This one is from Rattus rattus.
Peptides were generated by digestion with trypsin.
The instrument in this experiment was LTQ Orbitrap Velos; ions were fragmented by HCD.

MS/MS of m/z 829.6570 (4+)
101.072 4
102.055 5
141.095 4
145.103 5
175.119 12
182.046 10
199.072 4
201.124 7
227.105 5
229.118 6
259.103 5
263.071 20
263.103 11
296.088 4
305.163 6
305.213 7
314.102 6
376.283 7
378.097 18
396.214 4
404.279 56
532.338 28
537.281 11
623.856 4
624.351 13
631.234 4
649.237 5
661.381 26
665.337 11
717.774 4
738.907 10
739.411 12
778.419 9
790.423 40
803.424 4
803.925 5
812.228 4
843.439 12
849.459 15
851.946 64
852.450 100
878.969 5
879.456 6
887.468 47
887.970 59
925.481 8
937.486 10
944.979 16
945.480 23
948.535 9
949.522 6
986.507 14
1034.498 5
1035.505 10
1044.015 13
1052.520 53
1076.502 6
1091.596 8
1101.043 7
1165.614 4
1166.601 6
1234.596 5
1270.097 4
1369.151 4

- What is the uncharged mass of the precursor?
  That works out to 3314.599 Da: (m/z − 1.00728) × 4.

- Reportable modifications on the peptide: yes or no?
  Yes. Modification entry: an iTRAQ 8-plex tag on the N-terminus and oxidation on M9.

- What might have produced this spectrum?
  {"[iTRAQ8plex]-VQEEFDIDM[Oxidation]DAPETERAAVAIQSQFR": 0.99}

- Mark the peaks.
  852.450 (y15(2+) M+1) | 851.946 (y15(2+)) | 887.970 (y16(2+) M+1) | 404.279 (b1) | 1052.520 (b6) | 887.468 (y16(2+)) | 790.423 (b4) | 532.338 (b2) | 661.381 (b3) | 945.480 (y17(2+) M+1) | 263.071 (internal DM[Oxidation]) | 378.097 (internal DM[Oxidation]D) | 944.979 (y17(2+)) | 849.459 (y7) | 843.439 (y15-NH3(2+)) | 175.119 (y1) | 739.411 (y13(2+) M+1) | 665.337 (y5) | 537.281 (y4) | 263.103 (internal FD) | 1035.505 (b6-NH3) | 937.486 (b5) | 738.907 (y13(2+)) | 778.419 (y6) | 948.535 (y8) | 201.124 (internal DI-CO) | 305.213 (tag ion) | 376.283 (a1) | 229.118 (internal DI) | 305.163 (y2-NH3) | 227.105 (internal PE) | 102.055 (imm E) | 1034.498 (b6-H2O) | 803.925 (y14(2+) M+1) | 101.072 (imm Q) | 1165.614 (b7) | 803.424 (y14(2+)) | 623.856 (y11(2+))

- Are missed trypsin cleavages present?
  1 left uncut: after R16.

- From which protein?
  Calmodulin regulator protein PCP4 (Pcp4, P63055, Rattus norvegicus), residues 26 to 51.

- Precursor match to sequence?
  Calc. m/z 829.6581, error -1.3 ppm.